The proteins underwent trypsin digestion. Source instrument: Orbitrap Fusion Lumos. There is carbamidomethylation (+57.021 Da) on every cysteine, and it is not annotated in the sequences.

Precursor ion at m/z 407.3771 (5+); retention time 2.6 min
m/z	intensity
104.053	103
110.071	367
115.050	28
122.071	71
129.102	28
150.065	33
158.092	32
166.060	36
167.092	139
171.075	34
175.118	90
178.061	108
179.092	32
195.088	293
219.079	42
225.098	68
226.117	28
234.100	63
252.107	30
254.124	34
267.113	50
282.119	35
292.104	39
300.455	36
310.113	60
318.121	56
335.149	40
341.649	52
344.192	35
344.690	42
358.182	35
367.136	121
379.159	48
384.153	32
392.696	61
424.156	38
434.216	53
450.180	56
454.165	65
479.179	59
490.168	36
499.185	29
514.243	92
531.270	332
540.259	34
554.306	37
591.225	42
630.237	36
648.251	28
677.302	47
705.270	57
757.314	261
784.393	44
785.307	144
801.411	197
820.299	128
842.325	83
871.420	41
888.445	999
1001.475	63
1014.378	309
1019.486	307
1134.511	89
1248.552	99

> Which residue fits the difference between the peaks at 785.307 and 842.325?
The step is 57.018; glycine (G) has residue mass 57.021 and matches it.

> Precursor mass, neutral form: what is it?
2031.849 Da, obtained as 5 × (m/z − 1.00728).

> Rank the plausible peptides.
- GHDGGHSHGGDMSNRPVCR (confident)

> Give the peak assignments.
y1 (175.118), y2 (335.149), y3 (434.216), y4 (531.270), y5^2 (344.192), y6 (801.411), y7 (888.445), y8 (1019.486), y9 (1134.511), y11 (1248.552), b2 (195.088), b3 (310.113), b4 (367.136), b5 (424.156), b7 (648.251), b8 (785.307), b9 (842.325), b10^2 (450.180), b10^3 (300.455), b11 (1014.378), y1-17 (158.092), y2-17 (318.121), y4-17 (514.243), y6-17 (784.393), y6-17^2 (392.696), y7-17 (871.420), y8-18 (1001.475), b3-18 (292.104), b7-18 (630.237), b8-18^2 (384.153), a2 (167.092), a3 (282.119), a8 (757.314), GG internal (115.050), MS internal (219.079), HS internal (225.098), GGH internal (252.107), SNR internal (358.182), immonium M (104.053), immonium H (110.071)

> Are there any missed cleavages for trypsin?
Zero.

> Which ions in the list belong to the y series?
y1, y2, y3, y4, y5, y6, y7, y8, y9 and y11.

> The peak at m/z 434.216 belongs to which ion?
For m/z 434.216, the assignment is y3: the last 3 residues (VCR), charge 1+.

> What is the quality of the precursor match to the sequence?
Error in ppm: -0.4 (calculated m/z 407.3773).